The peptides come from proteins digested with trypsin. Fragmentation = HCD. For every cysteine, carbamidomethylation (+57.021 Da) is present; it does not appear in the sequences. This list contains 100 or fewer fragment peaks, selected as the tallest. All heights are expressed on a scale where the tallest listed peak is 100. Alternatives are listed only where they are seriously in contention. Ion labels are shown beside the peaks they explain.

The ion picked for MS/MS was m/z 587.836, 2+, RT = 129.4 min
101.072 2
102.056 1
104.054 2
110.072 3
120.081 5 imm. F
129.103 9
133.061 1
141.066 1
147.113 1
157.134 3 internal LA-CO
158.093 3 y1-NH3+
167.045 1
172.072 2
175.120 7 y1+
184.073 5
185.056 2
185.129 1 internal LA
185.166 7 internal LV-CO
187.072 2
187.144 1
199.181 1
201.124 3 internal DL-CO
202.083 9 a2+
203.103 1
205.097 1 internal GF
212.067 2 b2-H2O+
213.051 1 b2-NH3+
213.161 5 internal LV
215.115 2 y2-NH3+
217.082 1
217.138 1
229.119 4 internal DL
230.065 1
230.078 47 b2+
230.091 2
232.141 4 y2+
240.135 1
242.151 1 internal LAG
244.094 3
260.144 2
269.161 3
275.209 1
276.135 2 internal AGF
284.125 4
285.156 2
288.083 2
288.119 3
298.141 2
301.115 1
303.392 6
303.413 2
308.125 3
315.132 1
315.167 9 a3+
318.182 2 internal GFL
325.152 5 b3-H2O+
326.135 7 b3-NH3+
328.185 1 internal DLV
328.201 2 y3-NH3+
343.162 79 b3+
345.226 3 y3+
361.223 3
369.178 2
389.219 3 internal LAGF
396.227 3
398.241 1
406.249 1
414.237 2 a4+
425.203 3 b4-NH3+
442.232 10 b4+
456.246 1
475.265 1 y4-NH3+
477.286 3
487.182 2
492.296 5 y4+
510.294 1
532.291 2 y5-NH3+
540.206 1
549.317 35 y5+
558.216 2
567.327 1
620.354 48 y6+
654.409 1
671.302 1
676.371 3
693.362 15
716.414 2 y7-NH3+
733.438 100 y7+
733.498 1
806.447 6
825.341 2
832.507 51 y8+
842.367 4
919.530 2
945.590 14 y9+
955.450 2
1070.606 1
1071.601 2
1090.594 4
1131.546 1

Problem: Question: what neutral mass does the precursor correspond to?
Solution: Mass (neutral) 1173.657 Da, computed as (m/z − 1.00728) × 2.

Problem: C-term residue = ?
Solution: Arginine, R.

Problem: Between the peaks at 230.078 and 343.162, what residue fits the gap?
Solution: Difference 113.084, in line with leucine or isoleucine (L/I) (residue mass 113.084).

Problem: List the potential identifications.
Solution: NDLVLAGFLGR (99%)

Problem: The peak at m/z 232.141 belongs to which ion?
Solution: m/z 232.141 is identified as y2+, representing the last 2 residues (GR), charge 1+.

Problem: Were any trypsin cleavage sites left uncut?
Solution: Count: 0.